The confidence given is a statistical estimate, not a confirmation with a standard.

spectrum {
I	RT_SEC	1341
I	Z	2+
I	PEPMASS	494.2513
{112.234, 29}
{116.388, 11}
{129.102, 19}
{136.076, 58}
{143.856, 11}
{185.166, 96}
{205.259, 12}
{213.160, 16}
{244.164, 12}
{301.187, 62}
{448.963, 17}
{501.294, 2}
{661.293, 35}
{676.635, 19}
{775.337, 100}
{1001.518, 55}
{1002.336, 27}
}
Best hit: VLNC[+57.0215]AEGPK
Assignment confidence: very high, 99%
Mods: carbamidomethylation on C4; Formula: C41H70N12O14S; Calculated mass: 986.4855 Da; From protein: DNA polymerase III subunit gamma/tau (dnaX, S5ZSG9); Location: 61-69; Residues whose order the peaks leave open: V1-L2, C4-E6, P8-K9
Labelled peaks: 129.102 [y1-H2O]; 185.166 [a2]; 213.160 [b2]; 244.164 [y2]; 301.187 [y3]; 661.293 [y6]; 775.337 [y7]

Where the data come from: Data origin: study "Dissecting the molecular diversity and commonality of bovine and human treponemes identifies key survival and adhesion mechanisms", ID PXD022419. Conditions of this sample: organism: Treponema pedis; material: cell pellet. The peptides result from digestion with trypsin. Instrument used: Q Exactive.